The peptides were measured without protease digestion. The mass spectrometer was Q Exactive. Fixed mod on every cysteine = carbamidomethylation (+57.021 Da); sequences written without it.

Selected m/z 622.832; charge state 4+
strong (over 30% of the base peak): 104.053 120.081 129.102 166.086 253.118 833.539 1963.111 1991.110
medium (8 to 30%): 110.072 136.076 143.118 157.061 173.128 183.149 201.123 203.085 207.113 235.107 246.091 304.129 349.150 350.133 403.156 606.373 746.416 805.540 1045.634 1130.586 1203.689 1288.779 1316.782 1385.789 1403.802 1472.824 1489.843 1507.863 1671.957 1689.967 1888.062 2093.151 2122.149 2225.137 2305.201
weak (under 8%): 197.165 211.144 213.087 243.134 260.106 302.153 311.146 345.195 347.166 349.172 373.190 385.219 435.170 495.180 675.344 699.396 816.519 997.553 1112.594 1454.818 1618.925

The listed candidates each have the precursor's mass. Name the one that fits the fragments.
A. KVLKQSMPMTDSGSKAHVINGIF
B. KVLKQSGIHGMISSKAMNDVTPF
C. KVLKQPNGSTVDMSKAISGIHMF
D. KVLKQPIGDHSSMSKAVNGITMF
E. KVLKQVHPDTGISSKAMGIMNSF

Option E. Looking at matched b and y ions, we get 1 for A, 1 for B, 1 for C, 2 for D and 10 for E.

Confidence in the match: 0.99
Peak assignments:
166.086: y(1)+
253.118: y(2)+
833.539: b(7)+
1203.689: b(11)+
1316.782: b(12)+
1403.802: b(13)+
1618.925: b(15)+
1689.967: b(16)+
1991.110: b(19)+
2122.149: b(20)+
235.107: y(2)-H2O+
349.150: y(3)-H2O+
350.133: y(3)-NH3+
211.144: b(2)-NH3+
816.519: b(7)-NH3+
1385.789: b(13)-H2O+
1472.824: b(14)-H2O+
1671.957: b(16)-H2O+
2305.201: b(22)-H2O+
805.540: a(7)+
1288.779: a(12)+
1963.111: a(19)+
173.128: int IS-CO
201.123: int IS
203.085: int AM
213.087: int PD
246.091: int MN
260.106: int AMG
302.153: int MGI
373.190: int AMGI
104.053: M immonium
110.072: H immonium
120.081: F immonium